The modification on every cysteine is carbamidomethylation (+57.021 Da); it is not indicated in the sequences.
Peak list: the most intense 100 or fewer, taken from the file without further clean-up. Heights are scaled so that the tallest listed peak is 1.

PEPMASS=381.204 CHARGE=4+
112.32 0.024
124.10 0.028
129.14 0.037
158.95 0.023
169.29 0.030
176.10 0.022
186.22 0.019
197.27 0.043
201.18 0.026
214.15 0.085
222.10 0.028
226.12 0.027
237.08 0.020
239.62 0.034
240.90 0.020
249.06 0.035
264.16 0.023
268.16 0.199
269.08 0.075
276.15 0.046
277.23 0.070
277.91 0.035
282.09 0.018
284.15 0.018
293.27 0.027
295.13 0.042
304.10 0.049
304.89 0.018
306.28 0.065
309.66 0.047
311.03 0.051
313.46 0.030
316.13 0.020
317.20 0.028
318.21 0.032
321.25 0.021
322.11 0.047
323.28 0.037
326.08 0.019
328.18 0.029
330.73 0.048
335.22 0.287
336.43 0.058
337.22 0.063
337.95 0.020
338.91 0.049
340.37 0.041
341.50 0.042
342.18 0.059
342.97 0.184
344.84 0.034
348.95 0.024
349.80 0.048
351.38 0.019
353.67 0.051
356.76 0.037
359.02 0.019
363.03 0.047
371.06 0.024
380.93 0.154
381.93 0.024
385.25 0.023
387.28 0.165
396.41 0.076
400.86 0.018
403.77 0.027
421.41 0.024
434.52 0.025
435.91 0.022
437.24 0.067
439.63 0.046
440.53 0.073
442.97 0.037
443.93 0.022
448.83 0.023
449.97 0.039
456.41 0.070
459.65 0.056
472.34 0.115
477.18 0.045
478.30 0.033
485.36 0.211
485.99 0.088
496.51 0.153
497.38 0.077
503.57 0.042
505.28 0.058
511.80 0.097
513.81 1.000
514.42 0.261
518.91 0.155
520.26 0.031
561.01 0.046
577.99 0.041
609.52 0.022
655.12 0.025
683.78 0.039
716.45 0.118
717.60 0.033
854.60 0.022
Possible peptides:
- RGPGKGPRPFHCR	99%
Modifications: only the fixed ones | Calculated mass: 1520.7895 Da | Explained intensity: 35% | Bonds covered: 6 of 12 | Precursor neutral mass: 1520.787 Da | Order not shown by the fragments: R1-G2, P3-K5, P7-R8, P9-F10, C12-R13
Fragment assignments:
| m/z | ion |
|---|---|
| 335.22 | y2 |
| 472.34 | y3 |
| 716.45 | y5 |
| 485.36 | y7++ |
| 513.81 | y8++ |
| 342.97 | y8+++ |
| 214.15 | b2 |
| 496.51 | b5 |
| 293.27 | b3-H2O |
| 717.60 | y5 isotope |

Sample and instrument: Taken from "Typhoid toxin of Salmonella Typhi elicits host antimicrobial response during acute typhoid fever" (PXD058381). In terms of species, the sample is from Homo sapiens. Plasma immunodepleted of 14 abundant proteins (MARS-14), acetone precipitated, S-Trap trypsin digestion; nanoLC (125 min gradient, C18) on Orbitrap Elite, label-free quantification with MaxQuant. Experimental condition: material: blood plasma, immunodepleted of 14 abundant proteins. Proteins were subjected to digestion with trypsin. Spectra from LTQ Orbitrap Elite, fragmentation method CID. MS2 resolution: low (0.5 m/z tolerance).